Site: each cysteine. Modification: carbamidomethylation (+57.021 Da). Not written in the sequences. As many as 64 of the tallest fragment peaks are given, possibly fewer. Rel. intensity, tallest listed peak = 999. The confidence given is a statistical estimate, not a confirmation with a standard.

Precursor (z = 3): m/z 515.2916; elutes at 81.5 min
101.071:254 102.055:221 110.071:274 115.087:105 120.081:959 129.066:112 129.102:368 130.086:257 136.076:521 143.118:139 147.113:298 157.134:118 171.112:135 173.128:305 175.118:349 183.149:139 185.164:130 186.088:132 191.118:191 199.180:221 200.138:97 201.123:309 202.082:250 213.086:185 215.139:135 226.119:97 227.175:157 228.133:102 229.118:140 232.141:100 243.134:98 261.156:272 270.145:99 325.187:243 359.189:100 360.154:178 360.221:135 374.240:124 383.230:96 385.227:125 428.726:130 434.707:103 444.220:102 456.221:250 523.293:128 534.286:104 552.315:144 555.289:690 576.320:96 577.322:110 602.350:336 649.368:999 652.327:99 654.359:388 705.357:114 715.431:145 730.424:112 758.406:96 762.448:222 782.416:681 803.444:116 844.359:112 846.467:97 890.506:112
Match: SRPDVVQLPTIYR, probability 0.99
Modified residues: none; Elemental formula: C69H114N20O20; Mass error: +0.7 ppm; Explained intensity: 35%; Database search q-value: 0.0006; Observed mass: 1542.853 Da; Peptide ends: one end was not made by the enzyme; Residues whose order the peaks leave open: S1-D4, T10-Y12
Identified fragments:
649.368 y5
555.289 b5
782.416 b7
136.076 imm. Y
654.359 b6
175.118 y1
101.071 imm. Q
456.221 b4
325.187 y5++
762.448 y6
552.315 y4
890.506 y7

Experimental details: Proteolysis was carried out with trypsin. Fragmentation: HCD.